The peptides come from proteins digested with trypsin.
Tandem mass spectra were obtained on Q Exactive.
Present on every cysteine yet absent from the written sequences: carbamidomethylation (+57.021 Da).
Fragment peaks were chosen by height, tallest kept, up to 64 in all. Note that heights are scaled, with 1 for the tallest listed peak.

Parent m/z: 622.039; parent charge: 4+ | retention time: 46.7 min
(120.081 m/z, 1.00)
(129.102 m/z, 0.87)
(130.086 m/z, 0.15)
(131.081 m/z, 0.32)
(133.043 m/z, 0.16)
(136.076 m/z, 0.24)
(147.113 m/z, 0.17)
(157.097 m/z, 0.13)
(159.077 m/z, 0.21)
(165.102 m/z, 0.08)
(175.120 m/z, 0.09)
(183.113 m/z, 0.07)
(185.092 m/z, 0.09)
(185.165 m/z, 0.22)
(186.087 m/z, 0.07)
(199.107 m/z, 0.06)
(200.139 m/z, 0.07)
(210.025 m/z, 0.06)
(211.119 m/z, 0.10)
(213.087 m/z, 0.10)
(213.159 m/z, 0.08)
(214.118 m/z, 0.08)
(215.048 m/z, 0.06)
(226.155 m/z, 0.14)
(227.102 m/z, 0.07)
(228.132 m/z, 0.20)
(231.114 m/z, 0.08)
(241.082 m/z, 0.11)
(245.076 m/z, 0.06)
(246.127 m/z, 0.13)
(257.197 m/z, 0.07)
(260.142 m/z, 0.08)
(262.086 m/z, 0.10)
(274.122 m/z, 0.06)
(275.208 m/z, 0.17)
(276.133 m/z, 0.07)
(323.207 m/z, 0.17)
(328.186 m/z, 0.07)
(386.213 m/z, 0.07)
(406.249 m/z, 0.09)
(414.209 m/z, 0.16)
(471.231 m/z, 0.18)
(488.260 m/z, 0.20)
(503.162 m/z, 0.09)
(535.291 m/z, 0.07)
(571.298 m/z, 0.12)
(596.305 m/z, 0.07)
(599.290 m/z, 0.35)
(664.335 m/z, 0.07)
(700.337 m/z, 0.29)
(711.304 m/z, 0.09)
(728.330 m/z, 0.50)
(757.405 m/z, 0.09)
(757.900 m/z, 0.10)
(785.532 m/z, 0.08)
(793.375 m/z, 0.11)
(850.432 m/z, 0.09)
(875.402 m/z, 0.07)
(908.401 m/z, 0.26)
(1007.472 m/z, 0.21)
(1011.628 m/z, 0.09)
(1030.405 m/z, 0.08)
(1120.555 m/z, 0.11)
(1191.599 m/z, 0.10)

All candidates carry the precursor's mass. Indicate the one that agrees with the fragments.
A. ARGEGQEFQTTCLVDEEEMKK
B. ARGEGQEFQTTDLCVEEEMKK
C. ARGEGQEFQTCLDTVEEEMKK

Answer A: ARGEGQEFQTTCLVDEEEMKK.

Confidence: 0.99
What each peak is:
- Imm-F, 120.081
- y1-H2O, 129.102
- y1-NH3, 130.086
- Imm-C(cam), 133.043
- y1, 147.113
- b2-NH3, 211.119
- y2-H2O, 257.197
- y2, 275.208
- int LVD, 328.186
- a4, 386.213
- y3, 406.249
- b4, 414.209
- b5, 471.231
- int DEEE, 503.162
- y4, 535.291
- a6, 571.298
- b6, 599.290
- y5, 664.335
- a7, 700.337
- b7-NH3, 711.304
- b7, 728.330
- y6, 793.375
- b8, 875.402
- y7, 908.401
- y8, 1007.472
- y9, 1120.555